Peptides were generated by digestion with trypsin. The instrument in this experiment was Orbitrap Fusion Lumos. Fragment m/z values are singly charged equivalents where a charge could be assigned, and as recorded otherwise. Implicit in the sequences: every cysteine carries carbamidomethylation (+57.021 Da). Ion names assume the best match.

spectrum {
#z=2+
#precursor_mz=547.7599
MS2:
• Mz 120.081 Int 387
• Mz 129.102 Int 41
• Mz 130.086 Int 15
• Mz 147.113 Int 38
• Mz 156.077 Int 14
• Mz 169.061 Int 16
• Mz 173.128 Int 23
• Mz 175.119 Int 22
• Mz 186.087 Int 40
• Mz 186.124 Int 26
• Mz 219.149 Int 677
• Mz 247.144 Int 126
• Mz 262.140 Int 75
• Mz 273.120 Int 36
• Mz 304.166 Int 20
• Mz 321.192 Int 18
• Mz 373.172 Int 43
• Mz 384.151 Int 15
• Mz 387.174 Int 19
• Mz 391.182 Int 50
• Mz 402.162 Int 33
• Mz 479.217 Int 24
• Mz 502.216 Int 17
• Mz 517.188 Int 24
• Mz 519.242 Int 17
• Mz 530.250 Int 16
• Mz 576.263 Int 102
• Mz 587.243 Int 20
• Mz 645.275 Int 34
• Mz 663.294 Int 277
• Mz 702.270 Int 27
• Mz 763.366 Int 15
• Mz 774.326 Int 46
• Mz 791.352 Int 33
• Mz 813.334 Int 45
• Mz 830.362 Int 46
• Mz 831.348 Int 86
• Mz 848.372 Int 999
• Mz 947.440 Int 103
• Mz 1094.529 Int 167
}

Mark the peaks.
147.113 -> y(1) +K, 262.140 -> y(2) +D, 391.182 -> y(3) +E, 519.242 -> y(4) +Q, 576.263 -> y(5) +G, 663.294 -> y(6) +S, 791.352 -> y(7) +Q, 848.372 -> y(8) +G, 947.440 -> y(9) +V, 247.144 -> b(2) +FV, 304.166 -> b(3) +G, 129.102 -> y(1)-H2O, 130.086 -> y(1)-NH3, 373.172 -> y(3)-H2O, 502.216 -> y(4)-NH3, 774.326 -> y(7)-NH3, 387.174 -> y(7)-H2O(2+), 830.362 -> y(8)-H2O, 831.348 -> y(8)-NH3, 219.149 -> a(2), 186.087 -> int(GQ), 273.120 -> int(GQS), 402.162 -> int(SGQE), 120.081 -> Imm-F

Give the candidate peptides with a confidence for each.
FVGQSGQEDK
Estimated probability: 0.99
Lower-ranked matches: -

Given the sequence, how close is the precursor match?
Computed m/z 547.7593, giving +1.1 ppm error.